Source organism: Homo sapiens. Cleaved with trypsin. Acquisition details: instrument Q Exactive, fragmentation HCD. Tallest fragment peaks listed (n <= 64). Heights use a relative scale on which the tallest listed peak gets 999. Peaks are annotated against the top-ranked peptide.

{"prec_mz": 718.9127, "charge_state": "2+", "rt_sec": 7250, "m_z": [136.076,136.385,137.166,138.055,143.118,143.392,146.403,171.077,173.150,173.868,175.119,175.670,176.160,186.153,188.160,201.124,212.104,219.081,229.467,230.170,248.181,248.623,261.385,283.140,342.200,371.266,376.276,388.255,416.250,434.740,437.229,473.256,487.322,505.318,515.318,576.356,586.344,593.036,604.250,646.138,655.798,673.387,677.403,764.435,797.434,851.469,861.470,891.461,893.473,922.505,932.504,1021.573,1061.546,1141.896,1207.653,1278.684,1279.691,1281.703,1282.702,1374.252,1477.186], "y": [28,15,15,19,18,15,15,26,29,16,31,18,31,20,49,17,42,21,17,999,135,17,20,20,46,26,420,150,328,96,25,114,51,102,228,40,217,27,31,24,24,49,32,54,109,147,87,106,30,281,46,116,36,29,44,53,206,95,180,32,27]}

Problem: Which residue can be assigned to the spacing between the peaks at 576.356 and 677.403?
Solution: Here the gap is 101.047, a match for threonine (T) with its residue mass of 101.048.

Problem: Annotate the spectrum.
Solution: intact tag 230.170, y1 376.276, b1 416.250, y7 922.505, b2 515.318, a1 388.255, y6 851.469, y8 1021.573, y2 505.318, b6 861.470, y5 764.435, a2 487.322, b4 673.387, b7 932.504, y3 576.356, b8 1061.546, y4 677.403

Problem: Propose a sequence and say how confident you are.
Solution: {"[+229.1629]-WVASSTAEK[+229.1629]": 0.99}